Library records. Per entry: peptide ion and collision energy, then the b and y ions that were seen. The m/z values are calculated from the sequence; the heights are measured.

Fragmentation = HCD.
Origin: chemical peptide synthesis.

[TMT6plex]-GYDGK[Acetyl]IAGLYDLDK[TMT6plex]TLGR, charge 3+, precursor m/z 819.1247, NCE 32
175.119:90 y1;232.140:60 y2;287.192:40 b1;345.224:20 y3;396.708:130 b5++;402.269:999 y5++;446.272:40 y4;450.255:50 b2;
453.250:70 b6++;459.782:40 y6++;488.769:70 b7++;516.324:829 y7++;517.279:70 b8++;565.282:420 b3;573.821:90 b9++;622.303:20 b4;
655.369:80 y9++;711.911:30 y10++;740.422:80 y11++;775.941:110 y12++;792.409:240 b5;803.530:60 y5;832.483:60 y13++;905.493:130 b6;
917.535:20 y14++;918.557:40 y6;946.046:360 y15++;976.530:70 b7;1003.560:30 y16++;1005.551:30 b14++;1031.641:50 y7;1033.552:80 b8;
1085.091:20 y17++;1112.617:30 b16++;1141.128:90 b17++;1146.668:70 y8;1309.731:60 y9;1422.815:10 y10;1424.726:110 b11;1479.837:40 y11;
1550.874:30 y12;1652.837:70 b13

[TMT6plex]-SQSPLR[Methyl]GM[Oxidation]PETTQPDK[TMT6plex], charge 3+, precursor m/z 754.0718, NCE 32
294.681:80 y3++;317.202:100 b1;376.276:999 y1;445.261:100 b2;456.777:70 b6++;491.303:60 y2;532.293:120 b3;558.805:130 b8++;
572.806:150 y8++;588.355:899 y3;671.853:180 b10++;716.414:110 y4;722.377:220 b11++;742.430:130 b5;772.901:120 b12++;817.462:130 y5;
836.930:340 b13++;864.961:80 y13++;908.477:80 y14++;918.509:150 y6;942.970:500 b15++;972.507:80 y15++;1144.605:110 y8;1348.662:40 y10

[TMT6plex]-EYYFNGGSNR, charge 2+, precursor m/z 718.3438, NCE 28
175.119:559 y1;289.162:50 y2;359.213:999 b1;490.237:130 y5;522.276:380 b2;604.280:170 y6;685.339:420 b3;751.348:240 y7;
832.408:170 b4;914.411:150 y8;946.451:100 b5;1060.494:80 b7;1077.475:140 y9;1147.526:50 b8;1261.569:80 b9

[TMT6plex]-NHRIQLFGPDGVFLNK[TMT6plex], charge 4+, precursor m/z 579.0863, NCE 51
241.140:20 b2++;319.190:140 b3++;344.213:140 b1;375.732:110 b4++;376.276:519 y1;439.762:370 b5++;481.272:90 b2;490.319:999 y2;
496.304:190 b6++;569.838:190 b7++;598.349:300 b8++;603.403:300 y3;637.373:50 b3;646.875:30 b9++;704.388:460 b10++;732.899:170 b11++;
750.457:110 b4;878.516:60 b5;991.600:40 b6;1138.668:20 b7;1195.690:60 b8;1407.769:50 b10;1464.791:20 b11

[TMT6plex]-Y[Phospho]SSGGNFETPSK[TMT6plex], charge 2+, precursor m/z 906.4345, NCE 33
376.276:250 y1;463.308:50 y2;473.200:250 b1;560.232:90 b2;560.361:999 y3;647.264:70 b3;661.408:400 y4;704.285:70 b4;
761.307:60 b5;790.451:120 y5;875.350:170 b6;937.519:100 y6;1022.418:100 b7;1051.562:40 y7;1108.584:30 y8;1151.461:230 b8;
1165.605:60 y9;1252.508:100 b9;1339.669:80 y11;1436.593:10 b11

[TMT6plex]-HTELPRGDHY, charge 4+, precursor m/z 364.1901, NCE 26
182.081:410 y1;184.118:310 b1++;234.642:60 b2++;299.163:130 b3++;319.140:60 y2;321.857:20 b6+++;355.705:60 b4++;367.229:400 b1;
372.675:130 y6++;379.207:310 b8+++;404.232:30 b5++;424.893:120 b9+++;429.217:210 y7++;468.277:30 b2;493.738:130 y8++;544.262:150 y9++;
568.307:999 b8++;597.319:180 b3;710.403:70 b4;744.342:180 y6;857.426:70 y7

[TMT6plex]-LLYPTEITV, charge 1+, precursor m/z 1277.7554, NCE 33
219.134:20 y2;343.254:400 b1;456.338:889 b2;619.402:999 b3;659.361:80 y6;716.454:20 b4;817.502:70 b5;822.424:40 y7;
946.545:280 b6;1059.629:120 b7;1160.676:50 b8

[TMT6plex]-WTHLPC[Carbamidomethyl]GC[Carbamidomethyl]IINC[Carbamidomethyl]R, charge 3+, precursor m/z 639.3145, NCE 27
175.119:30 y1;327.682:270 b3++;335.150:10 y2;384.224:160 b4++;432.750:20 b5++;449.193:40 y3;512.765:50 b6++;517.297:40 b2;
526.725:40 y8++;541.276:20 b7++;562.277:70 y4;575.252:999 y9++;621.292:60 b8++;631.794:110 y10++;654.356:340 b3;675.361:50 y5;
677.833:30 b9++;734.376:20 b10++;767.440:340 b4;835.391:30 y6;892.413:110 y7;1052.443:60 y8;1149.496:170 y9